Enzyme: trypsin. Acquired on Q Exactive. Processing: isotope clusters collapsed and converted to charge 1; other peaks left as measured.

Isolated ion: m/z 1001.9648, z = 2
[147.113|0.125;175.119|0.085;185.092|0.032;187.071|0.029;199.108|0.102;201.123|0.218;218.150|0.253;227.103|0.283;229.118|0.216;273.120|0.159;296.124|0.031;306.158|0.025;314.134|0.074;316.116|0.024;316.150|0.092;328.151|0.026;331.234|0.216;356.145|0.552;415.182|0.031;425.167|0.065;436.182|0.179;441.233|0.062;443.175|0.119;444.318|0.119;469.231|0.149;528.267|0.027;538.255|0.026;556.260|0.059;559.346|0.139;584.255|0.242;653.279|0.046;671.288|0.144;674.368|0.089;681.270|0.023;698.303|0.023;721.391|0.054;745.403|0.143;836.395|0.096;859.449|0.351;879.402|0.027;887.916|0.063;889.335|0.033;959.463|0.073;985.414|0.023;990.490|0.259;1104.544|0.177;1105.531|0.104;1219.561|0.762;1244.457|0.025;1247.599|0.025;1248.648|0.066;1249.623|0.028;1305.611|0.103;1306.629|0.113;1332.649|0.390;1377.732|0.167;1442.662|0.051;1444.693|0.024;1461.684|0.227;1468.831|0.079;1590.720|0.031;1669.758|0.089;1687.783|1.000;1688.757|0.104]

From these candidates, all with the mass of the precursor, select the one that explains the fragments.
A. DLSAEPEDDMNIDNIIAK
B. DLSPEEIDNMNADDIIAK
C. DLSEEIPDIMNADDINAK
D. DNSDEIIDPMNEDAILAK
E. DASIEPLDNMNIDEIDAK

Select B (DLSPEEIDNMNADDIIAK). The matched b and y ions number 8 for A, 19 for B, 8 for C, 4 for D and 3 for E.

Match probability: 99%
Matched peaks:
- 147.113: y1
- 218.150: y2
- 331.234: y3
- 444.318: y4
- 559.346: y5
- 674.368: y6
- 745.403: y7
- 859.449: y8
- 990.490: y9
- 1104.544: y10
- 1219.561: y11
- 1332.649: y12
- 1461.684: y13
- 1590.720: y14
- 1687.783: y15
- 887.916: y16^2
- 229.118: b2
- 316.150: b3
- 671.288: b6
- 1669.758: y15-18
- 879.402: y16-17^2
- 653.279: b6-18
- 201.123: a2
- 185.092: int(SP)
- 187.071: int(AD)
- 199.108: int(PE-28)
- 227.103: int(PE)
- 296.124: int(SPE-18)
- 314.134: int(SPE)
- 356.145: int(PEE)
- 415.182: int(ADDI)
- 443.175: int(SPEE)
- 469.231: int(PEEI)
- 584.255: int(PEEID)
- 698.303: int(PEEIDN)